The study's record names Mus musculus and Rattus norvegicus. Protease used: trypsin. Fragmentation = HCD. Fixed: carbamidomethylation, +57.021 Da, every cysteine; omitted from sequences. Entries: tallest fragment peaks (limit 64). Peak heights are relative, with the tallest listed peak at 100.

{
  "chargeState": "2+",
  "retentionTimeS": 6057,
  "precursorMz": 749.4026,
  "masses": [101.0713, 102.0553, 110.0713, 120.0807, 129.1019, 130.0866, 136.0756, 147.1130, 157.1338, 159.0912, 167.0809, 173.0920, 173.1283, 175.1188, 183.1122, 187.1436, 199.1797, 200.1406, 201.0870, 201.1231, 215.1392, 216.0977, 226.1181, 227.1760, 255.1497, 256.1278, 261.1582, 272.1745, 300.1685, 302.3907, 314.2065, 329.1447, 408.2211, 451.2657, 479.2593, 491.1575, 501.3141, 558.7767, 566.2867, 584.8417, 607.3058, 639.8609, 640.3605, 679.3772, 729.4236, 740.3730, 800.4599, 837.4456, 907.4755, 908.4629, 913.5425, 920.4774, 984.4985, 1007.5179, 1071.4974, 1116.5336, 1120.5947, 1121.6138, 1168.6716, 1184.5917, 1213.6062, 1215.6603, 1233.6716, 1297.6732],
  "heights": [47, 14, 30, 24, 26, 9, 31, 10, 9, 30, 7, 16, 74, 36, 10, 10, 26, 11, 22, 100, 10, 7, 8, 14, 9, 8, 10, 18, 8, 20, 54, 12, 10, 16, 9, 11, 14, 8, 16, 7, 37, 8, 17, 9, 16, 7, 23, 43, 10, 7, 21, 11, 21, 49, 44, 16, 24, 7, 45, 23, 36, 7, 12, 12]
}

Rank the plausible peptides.
TVLLSM(+15.99)GTIDLYR
Est. probability: 0.99

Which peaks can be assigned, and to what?
136.0756	Y immonium
173.1283	a2
175.1188	y1
183.1122	b2-H2O
201.1231	b2
314.2065	b3
451.2657	y3
566.2867	y4
679.3772	y5
837.4456	y7
920.4774	y8-CH4SO
1007.5179	y9-CH4SO
1120.5947	y10-CH4SO
1121.6138	y10-CH4SO 13C
1184.5917	y10
1233.6716	y11-CH4SO
1297.6732	y11

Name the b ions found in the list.
b2 and b3.

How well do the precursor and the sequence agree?
The computed m/z is 749.4027; the error is therefore -0.1 ppm.

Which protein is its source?
Syntaxin-binding protein 5-like (Stxbp5l, Q5DQR4, Mus musculus), residues 670 to 682 (shared; other genes: 1).